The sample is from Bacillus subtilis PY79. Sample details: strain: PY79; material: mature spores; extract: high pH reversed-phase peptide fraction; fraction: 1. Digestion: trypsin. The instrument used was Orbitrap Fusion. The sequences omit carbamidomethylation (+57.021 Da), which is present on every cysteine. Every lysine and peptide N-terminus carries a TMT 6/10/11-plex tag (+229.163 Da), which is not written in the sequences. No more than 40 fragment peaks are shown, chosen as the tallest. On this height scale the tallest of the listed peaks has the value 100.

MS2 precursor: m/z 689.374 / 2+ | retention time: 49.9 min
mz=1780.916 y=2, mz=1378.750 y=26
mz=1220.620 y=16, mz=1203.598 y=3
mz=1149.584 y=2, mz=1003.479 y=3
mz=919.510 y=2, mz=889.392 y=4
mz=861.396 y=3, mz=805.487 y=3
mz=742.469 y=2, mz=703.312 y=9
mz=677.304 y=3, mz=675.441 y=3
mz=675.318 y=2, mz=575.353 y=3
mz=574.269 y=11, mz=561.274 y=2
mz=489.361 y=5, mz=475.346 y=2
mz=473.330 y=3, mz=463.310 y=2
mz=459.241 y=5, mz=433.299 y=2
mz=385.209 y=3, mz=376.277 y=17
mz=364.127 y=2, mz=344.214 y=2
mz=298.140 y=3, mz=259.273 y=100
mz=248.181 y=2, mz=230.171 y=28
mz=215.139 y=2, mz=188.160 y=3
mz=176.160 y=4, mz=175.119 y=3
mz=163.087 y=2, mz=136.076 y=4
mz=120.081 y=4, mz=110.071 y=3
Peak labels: 230.171 = tag ion | 344.214 = b1 | 376.277 = y1 | 459.241 = b2 | 489.361 = y2 | 574.269 = b3 | 675.318 = a4 | 675.441 = y3 | 703.312 = b4 | 861.396 = a5 | 889.392 = b5 | 919.510 = y5
Peptide call: NDDEWLK
Certainty: 99%
Chemical formula: C56[13C]8H98N12[15N]2O19
Explained intensity: 30%
Bonds covered: 6 of 6
From protein: Succinate dehydrogenase flavoprotein subunit (sdhA, P08065)
Order not shown by the fragments: none